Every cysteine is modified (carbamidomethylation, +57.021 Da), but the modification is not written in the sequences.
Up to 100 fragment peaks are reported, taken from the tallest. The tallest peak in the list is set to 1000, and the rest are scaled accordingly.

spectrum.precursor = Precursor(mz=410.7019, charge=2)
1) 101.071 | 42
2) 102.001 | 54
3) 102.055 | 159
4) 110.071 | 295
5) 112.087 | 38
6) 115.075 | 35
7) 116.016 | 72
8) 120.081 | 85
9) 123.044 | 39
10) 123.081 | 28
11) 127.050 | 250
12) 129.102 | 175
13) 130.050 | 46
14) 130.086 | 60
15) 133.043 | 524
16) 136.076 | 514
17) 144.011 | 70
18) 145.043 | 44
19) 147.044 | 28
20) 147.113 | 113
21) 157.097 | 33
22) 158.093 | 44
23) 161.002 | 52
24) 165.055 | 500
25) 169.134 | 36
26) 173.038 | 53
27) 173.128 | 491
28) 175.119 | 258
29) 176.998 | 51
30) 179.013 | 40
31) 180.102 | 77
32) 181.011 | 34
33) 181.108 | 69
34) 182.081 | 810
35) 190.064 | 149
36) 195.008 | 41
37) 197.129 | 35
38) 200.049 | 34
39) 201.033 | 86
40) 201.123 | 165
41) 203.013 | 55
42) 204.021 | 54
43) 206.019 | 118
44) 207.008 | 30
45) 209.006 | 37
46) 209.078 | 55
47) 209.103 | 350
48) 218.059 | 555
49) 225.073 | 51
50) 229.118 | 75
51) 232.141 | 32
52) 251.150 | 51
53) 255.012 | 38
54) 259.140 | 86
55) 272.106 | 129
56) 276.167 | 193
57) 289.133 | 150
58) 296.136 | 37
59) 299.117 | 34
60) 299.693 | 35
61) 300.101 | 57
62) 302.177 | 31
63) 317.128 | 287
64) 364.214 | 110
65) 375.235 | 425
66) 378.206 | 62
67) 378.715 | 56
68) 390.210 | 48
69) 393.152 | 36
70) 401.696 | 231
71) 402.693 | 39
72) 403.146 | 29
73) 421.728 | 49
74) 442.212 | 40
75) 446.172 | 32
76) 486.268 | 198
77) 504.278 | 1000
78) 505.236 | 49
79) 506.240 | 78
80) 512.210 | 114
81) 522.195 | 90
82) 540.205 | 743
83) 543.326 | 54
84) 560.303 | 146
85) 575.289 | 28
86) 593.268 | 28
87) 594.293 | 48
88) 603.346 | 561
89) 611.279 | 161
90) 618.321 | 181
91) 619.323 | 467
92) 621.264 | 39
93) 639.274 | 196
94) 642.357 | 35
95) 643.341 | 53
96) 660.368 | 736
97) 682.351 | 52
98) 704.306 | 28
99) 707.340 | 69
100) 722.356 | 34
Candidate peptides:
* CGVEVTR (99%)
Mods: only the fixed ones
Formula: C32H57N11O12S
Precursor error: -2.0 ppm
Matched intensity: 40%
Neutral mass: 819.389 Da
Residues the ladder does not order: none
Annotated peaks: 102.055 is Imm-E, 112.087 is Imm-R-NH3, 133.043 is a1+, 158.093 is y1-NH3+, 175.119 is y1+, 190.064 is a2+, 200.049 is b2-H2O+, 218.059 is b2+, 259.140 is y2-NH3+, 276.167 is y2+, 289.133 is a3+, 299.117 is b3-H2O+, 302.177 is y5++, 317.128 is b3+, 375.235 is y3+, 401.696 is p-H2O++, 446.172 is b4+, 486.268 is y4-H2O+, 504.278 is y4+, 603.346 is y5+, 642.357 is y6-H2O+, 643.341 is y6-NH3+, 660.368 is y6+

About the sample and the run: Digestion of the proteins employed trypsin. These are HCD spectra acquired on Orbitrap Exploris 480.